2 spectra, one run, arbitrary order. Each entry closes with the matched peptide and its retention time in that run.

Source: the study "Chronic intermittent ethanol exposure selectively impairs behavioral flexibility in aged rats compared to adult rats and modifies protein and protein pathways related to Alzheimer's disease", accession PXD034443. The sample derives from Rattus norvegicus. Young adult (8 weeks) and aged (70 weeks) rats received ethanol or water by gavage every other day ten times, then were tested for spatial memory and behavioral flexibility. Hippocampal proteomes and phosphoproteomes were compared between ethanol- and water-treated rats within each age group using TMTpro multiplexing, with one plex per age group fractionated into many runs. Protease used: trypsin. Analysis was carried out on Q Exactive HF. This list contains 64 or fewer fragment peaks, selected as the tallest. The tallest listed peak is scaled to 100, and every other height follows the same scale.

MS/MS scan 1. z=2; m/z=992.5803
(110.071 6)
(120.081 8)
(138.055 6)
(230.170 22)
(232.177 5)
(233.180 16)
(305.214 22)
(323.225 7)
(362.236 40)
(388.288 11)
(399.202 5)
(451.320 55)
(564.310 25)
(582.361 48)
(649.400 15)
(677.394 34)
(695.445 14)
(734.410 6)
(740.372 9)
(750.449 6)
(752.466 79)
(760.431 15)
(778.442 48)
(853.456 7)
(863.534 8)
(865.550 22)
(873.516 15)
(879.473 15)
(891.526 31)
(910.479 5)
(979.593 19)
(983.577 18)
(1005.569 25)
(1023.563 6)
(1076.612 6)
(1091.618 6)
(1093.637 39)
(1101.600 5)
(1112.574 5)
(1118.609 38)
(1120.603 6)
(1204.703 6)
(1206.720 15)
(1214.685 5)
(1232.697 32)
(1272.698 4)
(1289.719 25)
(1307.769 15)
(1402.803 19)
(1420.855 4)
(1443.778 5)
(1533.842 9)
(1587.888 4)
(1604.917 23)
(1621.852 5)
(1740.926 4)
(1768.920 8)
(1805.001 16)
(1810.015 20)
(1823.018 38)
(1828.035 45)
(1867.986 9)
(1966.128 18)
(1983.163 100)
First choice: [TMTpro]-GW[Oxidation]LTINNIGIMK[TMTpro]
Estimated confidence: good
Fragment ions:
(110.071 6) (n/a)
(120.081 8) (n/a)
(138.055 6) (n/a)
(230.170 22) (n/a)
(232.177 5) (n/a)
(233.180 16) (n/a)
(305.214 22) (tag ion)
(323.225 7) (n/a)
(362.236 40) (b1)
(388.288 11) (n/a)
(399.202 5) (internal-NNIG)
(451.320 55) (y1)
(564.310 25) (b2)
(582.361 48) (y2)
(649.400 15) (a3)
(677.394 34) (b3)
(695.445 14) (y3)
(734.410 6) (n/a)
(740.372 9) (n/a)
(750.449 6) (a4)
(752.466 79) (y4)
(760.431 15) (b4-H2O)
(778.442 48) (b4)
(853.456 7) (n/a)
(863.534 8) (a5)
(865.550 22) (y5)
(873.516 15) (b5-H2O)
(879.473 15) (n/a)
(891.526 31) (b5)
(910.479 5) (n/a)
(979.593 19) (y6)
(983.577 18) (prec-H2O(2+))
(1005.569 25) (b6)
(1023.563 6) (n/a)
(1076.612 6) (y7-NH3)
(1091.618 6) (n/a)
(1093.637 39) (y7)
(1101.600 5) (b7-H2O)
(1112.574 5) (n/a)
(1118.609 38) (n/a)
(1120.603 6) (n/a)
(1204.703 6) (a8)
(1206.720 15) (y8)
(1214.685 5) (b8-H2O)
(1232.697 32) (b8)
(1272.698 4) (b9-NH3)
(1289.719 25) (b9)
(1307.769 15) (y9)
(1402.803 19) (b10)
(1420.855 4) (y10)
(1443.778 5) (n/a)
(1533.842 9) (b11)
(1587.888 4) (n/a)
(1604.917 23) (y11-H2O)
(1621.852 5) (n/a)
(1740.926 4) (n/a)
(1768.920 8) (n/a)
(1805.001 16) (n/a)
(1810.015 20) (n/a)
(1823.018 38) (n/a)
(1828.035 45) (n/a)
(1867.986 9) (n/a)
(1966.128 18) (n/a)
(1983.163 100) (n/a)
Eluted at 88.0 min

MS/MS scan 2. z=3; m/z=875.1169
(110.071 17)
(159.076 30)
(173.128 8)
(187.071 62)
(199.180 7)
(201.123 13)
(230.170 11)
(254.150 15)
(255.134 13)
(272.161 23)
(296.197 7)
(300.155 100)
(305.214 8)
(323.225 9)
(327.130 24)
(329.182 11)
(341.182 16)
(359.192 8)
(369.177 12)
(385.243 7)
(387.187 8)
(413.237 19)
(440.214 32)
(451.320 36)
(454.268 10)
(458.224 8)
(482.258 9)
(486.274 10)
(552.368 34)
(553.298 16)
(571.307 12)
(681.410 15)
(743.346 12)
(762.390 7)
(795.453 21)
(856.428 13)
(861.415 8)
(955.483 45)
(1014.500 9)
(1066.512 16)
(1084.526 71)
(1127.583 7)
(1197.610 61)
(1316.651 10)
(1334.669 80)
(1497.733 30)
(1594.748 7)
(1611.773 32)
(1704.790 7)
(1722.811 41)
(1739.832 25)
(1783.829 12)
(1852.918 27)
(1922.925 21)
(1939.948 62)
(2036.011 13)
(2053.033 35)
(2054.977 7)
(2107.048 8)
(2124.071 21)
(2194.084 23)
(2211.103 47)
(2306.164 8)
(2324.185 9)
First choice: DALLSALSIQNYHLEC[Carbamidomethyl]NETK[TMTpro]
Estimated confidence: firm
Fragment ions:
(110.071 17) (H immonium)
(159.076 30) (a2)
(173.128 8) (internal-LS-CO)
(187.071 62) (b2)
(199.180 7) (n/a)
(201.123 13) (internal-LS)
(230.170 11) (n/a)
(254.150 15) (n/a)
(255.134 13) (n/a)
(272.161 23) (a3)
(296.197 7) (n/a)
(300.155 100) (b3)
(305.214 8) (tag ion)
(323.225 9) (n/a)
(327.130 24) (n/a)
(329.182 11) (internal-SIQ)
(341.182 16) (n/a)
(359.192 8) (internal-SALS)
(369.177 12) (n/a)
(385.243 7) (a4)
(387.187 8) (n/a)
(413.237 19) (b4)
(440.214 32) (n/a)
(451.320 36) (y1)
(454.268 10) (n/a)
(458.224 8) (n/a)
(482.258 9) (b5-H2O)
(486.274 10) (n/a)
(552.368 34) (y2)
(553.298 16) (b6-H2O)
(571.307 12) (b6)
(681.410 15) (y3)
(743.346 12) (n/a)
(762.390 7) (n/a)
(795.453 21) (y4)
(856.428 13) (n/a)
(861.415 8) (y11-H2O(2+))
(955.483 45) (y5)
(1014.500 9) (n/a)
(1066.512 16) (y6-H2O)
(1084.526 71) (y6)
(1127.583 7) (n/a)
(1197.610 61) (y7)
(1316.651 10) (y8-H2O)
(1334.669 80) (y8)
(1497.733 30) (y9)
(1594.748 7) (y10-NH3)
(1611.773 32) (y10)
(1704.790 7) (n/a)
(1722.811 41) (y11-NH3)
(1739.832 25) (y11)
(1783.829 12) (n/a)
(1852.918 27) (y12)
(1922.925 21) (y13-NH3)
(1939.948 62) (y13)
(2036.011 13) (y14-NH3)
(2053.033 35) (y14)
(2054.977 7) (n/a)
(2107.048 8) (y15-NH3)
(2124.071 21) (y15)
(2194.084 23) (y16-NH3)
(2211.103 47) (y16)
(2306.164 8) (y17-H2O)
(2324.185 9) (y17)
Eluted at 80.4 min